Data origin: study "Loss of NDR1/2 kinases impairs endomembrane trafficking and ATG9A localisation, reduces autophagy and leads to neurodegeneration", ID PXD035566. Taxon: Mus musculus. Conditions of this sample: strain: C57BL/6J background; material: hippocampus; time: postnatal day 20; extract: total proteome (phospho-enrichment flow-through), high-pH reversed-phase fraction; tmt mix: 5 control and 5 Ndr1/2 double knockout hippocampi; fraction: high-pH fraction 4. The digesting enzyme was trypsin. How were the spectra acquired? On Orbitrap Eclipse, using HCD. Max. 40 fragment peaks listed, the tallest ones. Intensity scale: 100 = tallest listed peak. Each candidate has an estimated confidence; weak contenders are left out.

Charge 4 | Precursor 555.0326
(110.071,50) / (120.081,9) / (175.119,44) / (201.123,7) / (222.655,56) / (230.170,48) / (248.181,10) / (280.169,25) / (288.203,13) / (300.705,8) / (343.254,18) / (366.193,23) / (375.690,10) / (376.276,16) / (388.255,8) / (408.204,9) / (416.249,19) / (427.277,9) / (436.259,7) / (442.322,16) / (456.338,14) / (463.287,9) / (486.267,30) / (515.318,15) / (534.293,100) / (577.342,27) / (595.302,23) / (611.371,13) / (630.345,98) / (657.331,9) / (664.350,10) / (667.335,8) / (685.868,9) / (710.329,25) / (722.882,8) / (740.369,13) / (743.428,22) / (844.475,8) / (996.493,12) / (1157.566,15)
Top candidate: [TMT6plex]-LREPISLDC[Carbamidomethyl]GHDFC[Carbamidomethyl]IR
Estimated probability: 0.99
Mods: a TMT 6/10/11-plex tag on the N-terminus, carbamidomethylation on C9 and carbamidomethylation on C14; Mass error: -0.9 ppm; Protein's organism: Mus musculus; Precursor neutral mass: 2216.101 Da
Peak annotations:
(110.071,50) Imm-H / (120.081,9) Imm-F / (175.119,44) y1+ / (201.123,7) none / (222.655,56) none / (230.170,48) intact tag / (248.181,10) none / (280.169,25) none / (288.203,13) y2+ / (300.705,8) none / (343.254,18) b1+ / (366.193,23) none / (375.690,10) none / (376.276,16) none / (388.255,8) none / (408.204,9) none / (416.249,19) none / (427.277,9) none / (436.259,7) none / (442.322,16) none / (456.338,14) none / (463.287,9) b6++ / (486.267,30) none / (515.318,15) none / (534.293,100) none / (577.342,27) b8++ / (595.302,23) y4+ / (611.371,13) b3-NH3+ / (630.345,98) none / (657.331,9) none / (664.350,10) none / (667.335,8) none / (685.868,9) b10++ / (710.329,25) y5+ / (722.882,8) none / (740.369,13) none / (743.428,22) none / (844.475,8) none / (996.493,12) none / (1157.566,15) none